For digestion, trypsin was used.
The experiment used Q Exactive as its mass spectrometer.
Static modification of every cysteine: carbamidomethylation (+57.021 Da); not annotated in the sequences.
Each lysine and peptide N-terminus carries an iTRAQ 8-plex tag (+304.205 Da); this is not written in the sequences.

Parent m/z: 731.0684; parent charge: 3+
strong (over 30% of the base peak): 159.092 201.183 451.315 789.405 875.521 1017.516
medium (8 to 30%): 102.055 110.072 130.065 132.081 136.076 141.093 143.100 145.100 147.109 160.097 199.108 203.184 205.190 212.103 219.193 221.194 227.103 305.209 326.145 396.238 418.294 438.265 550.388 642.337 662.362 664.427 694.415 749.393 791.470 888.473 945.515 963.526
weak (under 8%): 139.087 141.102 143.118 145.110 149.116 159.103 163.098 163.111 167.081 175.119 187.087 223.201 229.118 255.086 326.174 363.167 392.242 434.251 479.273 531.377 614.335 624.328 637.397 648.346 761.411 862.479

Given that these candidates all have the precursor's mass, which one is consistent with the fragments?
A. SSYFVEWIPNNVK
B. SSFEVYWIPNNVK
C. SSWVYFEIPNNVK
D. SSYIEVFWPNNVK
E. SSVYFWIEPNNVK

A = SSYFVEWIPNNVK.

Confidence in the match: very strong
Fragment annotation:
ion	m/z
imm(E)	102.06
imm(Y)	136.08
imm(W)	159.09
imm(W) M+1	160.10
internal-PN	212.10
internal-VE	229.12
cleaved tag	305.21
internal-PNN	326.15
b1	392.24
y5++	438.27
y1	451.32
b2	479.27
y2	550.39
b3-H2O	624.33
b3	642.34
y3	664.43
a4	761.41
b4	789.41
y5	875.52
b5	888.47
b6	1017.52